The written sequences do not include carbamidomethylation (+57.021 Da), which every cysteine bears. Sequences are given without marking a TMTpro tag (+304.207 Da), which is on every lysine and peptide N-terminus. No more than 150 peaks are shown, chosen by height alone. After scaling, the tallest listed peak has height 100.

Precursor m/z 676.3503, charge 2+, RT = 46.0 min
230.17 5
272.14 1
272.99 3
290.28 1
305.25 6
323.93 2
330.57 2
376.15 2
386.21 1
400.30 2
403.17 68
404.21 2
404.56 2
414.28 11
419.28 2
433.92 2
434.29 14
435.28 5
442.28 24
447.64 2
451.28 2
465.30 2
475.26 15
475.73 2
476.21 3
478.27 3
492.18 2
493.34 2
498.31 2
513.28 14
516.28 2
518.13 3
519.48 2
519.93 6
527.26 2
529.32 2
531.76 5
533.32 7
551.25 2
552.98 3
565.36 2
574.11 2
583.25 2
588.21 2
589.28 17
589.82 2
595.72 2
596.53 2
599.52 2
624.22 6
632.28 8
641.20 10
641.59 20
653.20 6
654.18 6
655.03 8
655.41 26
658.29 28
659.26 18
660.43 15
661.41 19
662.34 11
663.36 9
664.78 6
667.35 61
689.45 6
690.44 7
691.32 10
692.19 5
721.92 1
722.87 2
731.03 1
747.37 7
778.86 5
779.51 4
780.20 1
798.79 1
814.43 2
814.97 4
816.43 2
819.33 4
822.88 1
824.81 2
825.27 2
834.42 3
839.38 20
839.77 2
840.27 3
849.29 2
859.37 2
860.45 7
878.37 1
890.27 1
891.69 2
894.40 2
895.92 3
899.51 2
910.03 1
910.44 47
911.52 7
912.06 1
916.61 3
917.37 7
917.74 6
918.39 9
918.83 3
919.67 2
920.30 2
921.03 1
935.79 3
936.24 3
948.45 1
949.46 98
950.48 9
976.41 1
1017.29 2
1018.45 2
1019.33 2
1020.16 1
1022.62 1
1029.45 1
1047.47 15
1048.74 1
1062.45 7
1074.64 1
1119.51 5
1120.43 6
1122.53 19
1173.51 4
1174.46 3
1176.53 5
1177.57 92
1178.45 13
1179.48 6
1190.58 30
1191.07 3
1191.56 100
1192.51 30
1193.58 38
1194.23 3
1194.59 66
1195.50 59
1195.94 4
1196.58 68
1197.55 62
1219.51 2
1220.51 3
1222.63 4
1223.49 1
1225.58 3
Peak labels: 403.17 [y3 +LDR], 839.38 [y7], 910.44 [y8 +A], 442.28 [b1 +H], 513.28 [b2 +A], 747.37 [b4 +FS], 834.42 [b5 +S], 949.46 [b6 +D], 475.26 [b6++], 1062.45 [b7 +L], 1177.57 [b8 +D], 589.28 [b8++], 414.28 [a1], 667.35 [prec-H2O++], 404.21 [y3 isotope], 911.52 [y8 isotope], 950.48 [b6 isotope], 1178.45 [b8 isotope]
Call: HAFSSDLDR
Certainty: confident, 99%
Precursor mass error: +0.6 ppm | Intensity explained: 34% | Protein: Cell envelope-associated transcriptional attenuator LytR-CpsA-Psr (KY5_3213, A0A291Q945) | Species: Streptomyces formicae | Measured neutral mass: 1350.686 Da | Order not shown by the fragments: F3-S4

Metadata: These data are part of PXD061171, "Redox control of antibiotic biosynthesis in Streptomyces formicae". The sample originates from Streptomyces formicae. Experimental condition: material: whole-cell biomass; medium: SFM agar; time: 5 days growth. Digestion of the proteins employed trypsin. Run on Orbitrap Eclipse, fragmented with CID. The fragment scans are low resolution (about ±0.5 m/z).